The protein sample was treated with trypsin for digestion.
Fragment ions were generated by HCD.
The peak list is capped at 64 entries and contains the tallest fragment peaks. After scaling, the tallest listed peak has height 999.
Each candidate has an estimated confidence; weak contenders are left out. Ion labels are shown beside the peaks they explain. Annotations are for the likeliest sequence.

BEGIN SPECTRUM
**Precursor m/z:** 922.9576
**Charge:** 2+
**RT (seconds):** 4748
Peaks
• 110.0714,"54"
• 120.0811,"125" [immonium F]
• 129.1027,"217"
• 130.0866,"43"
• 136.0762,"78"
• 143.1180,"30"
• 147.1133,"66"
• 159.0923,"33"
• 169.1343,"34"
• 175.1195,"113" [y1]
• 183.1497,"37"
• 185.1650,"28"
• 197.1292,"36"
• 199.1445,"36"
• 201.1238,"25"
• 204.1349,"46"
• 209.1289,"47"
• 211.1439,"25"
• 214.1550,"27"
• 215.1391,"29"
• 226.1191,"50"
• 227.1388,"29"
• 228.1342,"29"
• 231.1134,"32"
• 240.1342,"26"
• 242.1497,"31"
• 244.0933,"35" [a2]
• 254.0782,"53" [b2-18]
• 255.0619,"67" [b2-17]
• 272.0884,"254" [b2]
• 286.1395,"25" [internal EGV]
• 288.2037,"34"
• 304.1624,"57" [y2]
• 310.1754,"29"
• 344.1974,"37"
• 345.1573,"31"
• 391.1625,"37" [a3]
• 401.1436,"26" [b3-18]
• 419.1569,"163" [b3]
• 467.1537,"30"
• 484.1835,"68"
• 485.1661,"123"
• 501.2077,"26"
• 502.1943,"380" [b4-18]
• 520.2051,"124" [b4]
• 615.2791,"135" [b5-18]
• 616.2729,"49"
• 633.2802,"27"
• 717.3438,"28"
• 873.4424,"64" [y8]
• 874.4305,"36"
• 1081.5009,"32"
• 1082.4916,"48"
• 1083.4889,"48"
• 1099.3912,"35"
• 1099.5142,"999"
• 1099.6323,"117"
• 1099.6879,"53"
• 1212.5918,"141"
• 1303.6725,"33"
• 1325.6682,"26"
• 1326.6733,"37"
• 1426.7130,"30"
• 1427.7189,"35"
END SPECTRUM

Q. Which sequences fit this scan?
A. (ac)-DNFTLIPEGVNGIEER (firm)